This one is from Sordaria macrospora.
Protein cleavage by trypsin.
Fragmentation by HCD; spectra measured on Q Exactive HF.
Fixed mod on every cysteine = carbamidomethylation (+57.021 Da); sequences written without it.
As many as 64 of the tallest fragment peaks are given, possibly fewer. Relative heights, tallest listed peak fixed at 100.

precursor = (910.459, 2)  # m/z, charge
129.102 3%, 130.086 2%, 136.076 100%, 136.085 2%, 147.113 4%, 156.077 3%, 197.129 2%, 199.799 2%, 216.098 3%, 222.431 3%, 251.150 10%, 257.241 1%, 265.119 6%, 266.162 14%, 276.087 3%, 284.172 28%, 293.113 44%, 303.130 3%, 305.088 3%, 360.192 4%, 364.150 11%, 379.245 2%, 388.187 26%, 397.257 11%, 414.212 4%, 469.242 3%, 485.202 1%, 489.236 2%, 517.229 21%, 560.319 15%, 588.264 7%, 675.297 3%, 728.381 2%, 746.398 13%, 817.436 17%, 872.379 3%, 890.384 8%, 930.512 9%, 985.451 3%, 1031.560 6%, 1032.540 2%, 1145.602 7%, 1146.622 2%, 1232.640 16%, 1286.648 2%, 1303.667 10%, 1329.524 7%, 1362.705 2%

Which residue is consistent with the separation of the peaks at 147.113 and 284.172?
The difference is 137.059, which corresponds to histidine (H), residue mass 137.059.

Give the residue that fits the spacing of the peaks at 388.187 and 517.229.
Gap of 129.042 observed, consistent with residue mass 129.043 for glutamate (E).

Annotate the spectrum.
129.102 = y(1)-H2O | 130.086 = y(1)-NH3 | 136.076 = Y immonium | 147.113 = y(1) | 197.129 = a(2) | 216.098 = internal NT | 251.150 = internal LH | 265.119 = internal YE-CO | 266.162 = y(2)-H2O | 284.172 = y(2) | 293.113 = internal YE | 303.130 = internal SNT | 360.192 = a(3) | 364.150 = internal YEA | 379.245 = y(3)-H2O | 388.187 = b(3) | 397.257 = y(3) | 414.212 = internal YLH | 489.236 = a(4) | 517.229 = b(4) | 560.319 = y(4) | 588.264 = b(5) | 675.297 = b(6) | 746.398 = y(5) | 817.436 = y(6) | 872.379 = b(8)-H2O | 890.384 = b(8) | 930.512 = y(7) | 985.451 = b(9)-H2O | 1031.560 = y(8) | 1145.602 = y(9) | 1232.640 = y(10) | 1286.648 = y(11)-NH3 | 1303.667 = y(11)

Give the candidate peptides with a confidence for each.
(pyro)-QIYEASNTLAWYLHK, almost certain, 99%

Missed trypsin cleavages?
No missed sites.

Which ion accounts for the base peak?
The ion Y immonium gives the peak at m/z 136.076; it corresponds to the immonium ion of tyrosine.

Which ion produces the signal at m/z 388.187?
The peak at m/z 388.187 is assigned to b(3), which represents the first 3 residues (QIY), charge 1+.

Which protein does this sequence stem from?
Alpha-aminoadipate reductase (SMACR_01210, A0A8S8ZNX2), residues 55 to 69.